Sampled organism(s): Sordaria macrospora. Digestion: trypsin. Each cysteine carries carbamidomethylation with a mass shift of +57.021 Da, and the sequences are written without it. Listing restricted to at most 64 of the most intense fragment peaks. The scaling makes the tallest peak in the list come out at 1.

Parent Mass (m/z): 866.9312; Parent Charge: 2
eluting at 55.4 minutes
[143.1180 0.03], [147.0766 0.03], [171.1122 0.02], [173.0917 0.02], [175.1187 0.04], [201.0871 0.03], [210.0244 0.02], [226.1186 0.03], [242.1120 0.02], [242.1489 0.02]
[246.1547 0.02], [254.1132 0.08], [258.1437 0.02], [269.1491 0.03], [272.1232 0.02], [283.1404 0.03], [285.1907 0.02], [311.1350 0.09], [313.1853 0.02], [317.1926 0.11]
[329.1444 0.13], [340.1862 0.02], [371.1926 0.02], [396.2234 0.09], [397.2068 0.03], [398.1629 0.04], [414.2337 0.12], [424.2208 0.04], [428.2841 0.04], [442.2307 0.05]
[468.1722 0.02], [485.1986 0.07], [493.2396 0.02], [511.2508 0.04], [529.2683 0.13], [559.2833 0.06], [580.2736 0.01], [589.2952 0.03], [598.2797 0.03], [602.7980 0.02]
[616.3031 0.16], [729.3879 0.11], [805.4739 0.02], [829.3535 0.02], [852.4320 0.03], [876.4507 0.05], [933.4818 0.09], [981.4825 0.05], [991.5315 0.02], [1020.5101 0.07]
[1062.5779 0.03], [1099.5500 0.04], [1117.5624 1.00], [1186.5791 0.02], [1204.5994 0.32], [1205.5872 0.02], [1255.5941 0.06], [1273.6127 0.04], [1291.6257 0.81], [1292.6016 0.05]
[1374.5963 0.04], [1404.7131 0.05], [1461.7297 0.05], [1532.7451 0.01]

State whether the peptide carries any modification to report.
Nope.

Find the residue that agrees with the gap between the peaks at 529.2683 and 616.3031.
Gap of 87.0348 observed, consistent with residue mass 87.0320 for serine (S).

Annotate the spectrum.
143.12 = internal GI-CO; 171.11 = internal GI; 173.09 = a2; 175.12 = y1; 201.09 = b2; 242.11 = internal PSG; 242.15 = internal AGI; 246.15 = y2; 254.11 = b3-H2O; 258.14 = internal GIS; 272.12 = b3; 311.14 = b4-H2O; 313.19 = internal AAGI; 317.19 = y3; 329.14 = b4; 414.23 = a5; 424.22 = b5-H2O; 442.23 = b5; 511.25 = b6-H2O; 529.27 = b6; 559.28 = y11²⁺; 589.30 = internal PSGFLS; 598.28 = b7-H2O; 602.80 = y12²⁺; 616.30 = b7; 729.39 = y7; 876.45 = y8; 933.48 = y9; 1020.51 = y10; 1099.55 = b12-H2O; 1117.56 = b12; 1186.58 = b13-H2O; 1204.60 = b13; 1273.61 = y13-H2O; 1291.63 = y13; 1404.71 = y14; 1461.73 = y15; 1532.75 = y16

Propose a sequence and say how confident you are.
#1 EAAGISSPSGFLSPDAAR - 0.99

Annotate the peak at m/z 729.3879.
The ion at m/z 729.3879 is y7, corresponding to the last 7 residues (LSPDAAR), charge 1+.

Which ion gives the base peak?
m/z 1117.5624 is assigned as b12, that is, the first 12 residues (EAAGISSPSGFL), charge 1+.

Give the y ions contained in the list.
y1, y2, y3, y7, y8, y9, y10, y11, y12, y13, y14, y15 and y16.